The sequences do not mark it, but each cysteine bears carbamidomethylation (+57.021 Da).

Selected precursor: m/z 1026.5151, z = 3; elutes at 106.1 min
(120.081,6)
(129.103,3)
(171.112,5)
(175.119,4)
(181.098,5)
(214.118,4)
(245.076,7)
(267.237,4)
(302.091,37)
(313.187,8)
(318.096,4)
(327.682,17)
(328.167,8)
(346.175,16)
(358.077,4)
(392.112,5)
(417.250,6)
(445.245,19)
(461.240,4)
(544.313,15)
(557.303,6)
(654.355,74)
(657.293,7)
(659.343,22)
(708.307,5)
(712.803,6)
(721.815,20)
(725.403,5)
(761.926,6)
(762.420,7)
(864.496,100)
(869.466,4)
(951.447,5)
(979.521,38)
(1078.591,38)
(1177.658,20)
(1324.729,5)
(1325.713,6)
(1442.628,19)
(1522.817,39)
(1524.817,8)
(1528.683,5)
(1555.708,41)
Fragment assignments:
175.119 y1+
557.303 y5+
654.355 y6+
327.682 y6++
864.496 y8+
979.521 y9+
1078.591 y10+
1177.658 y11+
1324.729 y12+
1522.817 y14+
657.293 b12++
1442.628 b13+
721.815 b13++
1555.708 b14+
712.803 b13-H2O++
171.112 internal GL
245.076 internal DE
328.167 internal PTF-H2O
346.175 internal PTF
392.112 internal M(+15.99)DE
445.245 internal PTFV
461.240 internal FVVD
544.313 internal PTFVV
659.343 internal PTFVVD
120.081 imm. F
Best candidate: ILHSGNSDNLM(+15.99)DEIPTFVVDPLPPGLDR
Reliability: good
Modified residues: oxidation on M11
Error: +1.9 ppm
Bonds covered: 11 of 27
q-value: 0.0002
Protein: Hydroxyproline O-arabinosyltransferase 3 (HPAT3, Q9FY51)
Protein's organism: Arabidopsis thaliana
Neutral mass: 3076.523 Da
Residues whose order the peaks leave open: I1-D12, P15-T16, P21-L22, P24-D27

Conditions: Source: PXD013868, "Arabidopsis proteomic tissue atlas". The biological material was derived from Arabidopsis thaliana. Recorded for this sample: strain: Columbia-0; genotype: wild type. Cleaved with trypsin. Instrument: Q Exactive HF (fragmentation by HCD).